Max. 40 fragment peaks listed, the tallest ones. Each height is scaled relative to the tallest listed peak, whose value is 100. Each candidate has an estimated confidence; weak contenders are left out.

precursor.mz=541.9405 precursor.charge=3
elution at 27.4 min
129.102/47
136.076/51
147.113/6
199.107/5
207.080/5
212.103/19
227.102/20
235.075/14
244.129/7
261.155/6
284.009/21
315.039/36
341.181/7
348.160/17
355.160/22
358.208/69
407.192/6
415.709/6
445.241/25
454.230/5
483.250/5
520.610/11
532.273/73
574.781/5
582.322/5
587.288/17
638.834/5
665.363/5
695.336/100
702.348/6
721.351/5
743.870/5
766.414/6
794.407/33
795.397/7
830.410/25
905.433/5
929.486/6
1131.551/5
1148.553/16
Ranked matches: {"M[Oxidation]SLKPEQVYSSPNK": 0.99}
Mods: oxidation on M1
Intensity explained: 86%
Bond coverage: 11 of 13
From protein: Putative protein MSS51 homolog, mitochondrial (MSS51, Q4VC12)
Position in protein: 415-428
Observed mass: 1622.800 Da
What each peak is:
147.113 y1
261.155 y2
358.208 y3
445.241 y4
532.273 y5
695.336 y6
794.407 y7
1148.553 y10
574.781 y10^2
638.834 y11^2
235.075 b2
348.160 b3
702.348 b6
830.410 b7
415.709 b7^2
929.486 b8
129.102 y1-H2O
244.129 y2-NH3
341.181 y3-NH3
905.433 y8-NH3
1131.551 y10-NH3
766.414 b7-CH4SO
407.192 b7-NH3^2
207.080 a2
520.610 precursor-CH4SO^3
199.107 int(PE-CO)
212.103 int(PN)
227.102 int(PE)
355.160 int(PEQ)
454.230 int(PEQV)
136.076 imm Y

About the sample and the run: The sample under study is from Homo sapiens. The peptide ions were fragmented by HCD.